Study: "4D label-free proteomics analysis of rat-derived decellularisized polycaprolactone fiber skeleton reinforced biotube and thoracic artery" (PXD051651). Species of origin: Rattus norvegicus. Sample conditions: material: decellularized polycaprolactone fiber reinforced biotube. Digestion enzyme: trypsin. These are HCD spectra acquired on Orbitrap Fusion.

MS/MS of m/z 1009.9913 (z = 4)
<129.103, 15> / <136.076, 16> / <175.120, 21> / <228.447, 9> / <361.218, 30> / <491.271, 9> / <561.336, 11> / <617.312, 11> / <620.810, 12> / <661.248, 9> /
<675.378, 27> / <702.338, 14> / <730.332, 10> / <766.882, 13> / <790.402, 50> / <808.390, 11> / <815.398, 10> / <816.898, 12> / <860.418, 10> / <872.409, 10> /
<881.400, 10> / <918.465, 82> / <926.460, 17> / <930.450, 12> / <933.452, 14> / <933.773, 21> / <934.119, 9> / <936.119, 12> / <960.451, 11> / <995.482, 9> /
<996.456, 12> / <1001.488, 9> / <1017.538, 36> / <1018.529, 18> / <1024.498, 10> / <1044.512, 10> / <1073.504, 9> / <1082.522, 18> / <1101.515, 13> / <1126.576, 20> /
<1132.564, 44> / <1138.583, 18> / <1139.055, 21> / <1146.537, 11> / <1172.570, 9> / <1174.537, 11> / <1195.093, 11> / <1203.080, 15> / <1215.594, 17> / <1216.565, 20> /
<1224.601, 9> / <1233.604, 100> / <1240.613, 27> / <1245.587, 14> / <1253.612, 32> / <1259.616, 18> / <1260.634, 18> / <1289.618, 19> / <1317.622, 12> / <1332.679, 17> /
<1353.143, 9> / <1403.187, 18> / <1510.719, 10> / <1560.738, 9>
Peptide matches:
1. GDSPASSKPVSINYQTEIDKPSQM[Oxidation]QVTDVQDNSISVR (prob. 99%)
Modified residues: oxidation on M24; Elemental formula: C168H274N48O65S; Precursor mass error: +0.7 ppm; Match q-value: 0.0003; Protein: Fibronectin (Fn1, P04937); Location: 1615-1651; Organism: Rattus norvegicus
Identified fragments:
<129.103, 15> ? / <136.076, 16> Y immonium / <175.120, 21> y1 / <228.447, 9> ? / <361.218, 30> y3 / <491.271, 9> ? / <561.336, 11> y5 / <617.312, 11> y11 2+ / <620.810, 12> b13 2+ / <661.248, 9> ? /
<675.378, 27> y6 / <702.338, 14> b14 2+ / <730.332, 10> b8 / <766.882, 13> ? / <790.402, 50> y7 / <808.390, 11> b16-NH3 2+ / <815.398, 10> ? / <816.898, 12> b16 2+ / <860.418, 10> ? / <872.409, 10> b17-H2O 2+ /
<881.400, 10> ? / <918.465, 82> y8 / <926.460, 17> b10 / <930.450, 12> ? / <933.452, 14> ? / <933.773, 21> ? / <934.119, 9> ? / <936.119, 12> ? / <960.451, 11> y17 2+ / <995.482, 9> b19 2+ /
<996.456, 12> b11-NH3 / <1001.488, 9> ? / <1017.538, 36> y9 / <1018.529, 18> ? / <1024.498, 10> y18 2+ / <1044.512, 10> ? / <1073.504, 9> y19-NH3 2+ / <1082.522, 18> ? / <1101.515, 13> ? / <1126.576, 20> b12 /
<1132.564, 44> y10 / <1138.583, 18> y20 2+ / <1139.055, 21> ? / <1146.537, 11> ? / <1172.570, 9> ? / <1174.537, 11> ? / <1195.093, 11> ? / <1203.080, 15> y21 2+ / <1215.594, 17> b23 2+ / <1216.565, 20> y11-NH3 /
<1224.601, 9> ? / <1233.604, 100> y11 / <1240.613, 27> b13 / <1245.587, 14> ? / <1253.612, 32> y22 2+ / <1259.616, 18> ? / <1260.634, 18> ? / <1289.618, 19> ? / <1317.622, 12> y23 2+ / <1332.679, 17> y12 /
<1353.143, 9> b25 2+ / <1403.187, 18> ? / <1510.719, 10> b28 2+ / <1560.738, 9> ?